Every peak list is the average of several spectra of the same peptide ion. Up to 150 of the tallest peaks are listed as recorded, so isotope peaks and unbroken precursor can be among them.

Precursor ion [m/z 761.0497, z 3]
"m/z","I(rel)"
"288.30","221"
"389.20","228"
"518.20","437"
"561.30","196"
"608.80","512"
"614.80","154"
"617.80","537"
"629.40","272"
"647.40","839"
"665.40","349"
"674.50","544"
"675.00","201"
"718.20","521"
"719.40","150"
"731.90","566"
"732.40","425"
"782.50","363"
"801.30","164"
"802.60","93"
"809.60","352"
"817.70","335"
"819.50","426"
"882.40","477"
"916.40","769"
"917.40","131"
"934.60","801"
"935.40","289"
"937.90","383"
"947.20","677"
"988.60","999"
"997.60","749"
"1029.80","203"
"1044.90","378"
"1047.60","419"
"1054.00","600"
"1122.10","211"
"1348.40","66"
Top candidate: TWPHDEILEILDTAEETLR - 99%
Mods: none; Intensity explained: 72%; Bonds covered: 10 of 18; Protein match: IMP-specific 5'-nucleotidase 1 (isn1, O14349)
Ion assignments:
288.30: y2
389.20: y3
518.20: y4
561.30: b9^2+
617.80: b10^2+
629.40: y5-18
647.40: y5
665.40: y17^3+ or b11-18^2+
674.50: b11^2+
718.20: y6
731.90: b12^2+
782.50: b13^2+
801.30: y7-18
802.60: y7-17
819.50: y7
882.40: b15^2+
934.60: y8
935.40: y8 13C
947.20: b16^2+
988.60: b17-18^2+ or y17-18^2+
997.60: y17^2+ or b17^2+
1047.60: y9
1054.00: b18^2+

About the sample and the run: Sample from Schizosaccharomyces pombe. Fragment ions were generated by CID. MS2 resolution: low (0.5 m/z tolerance).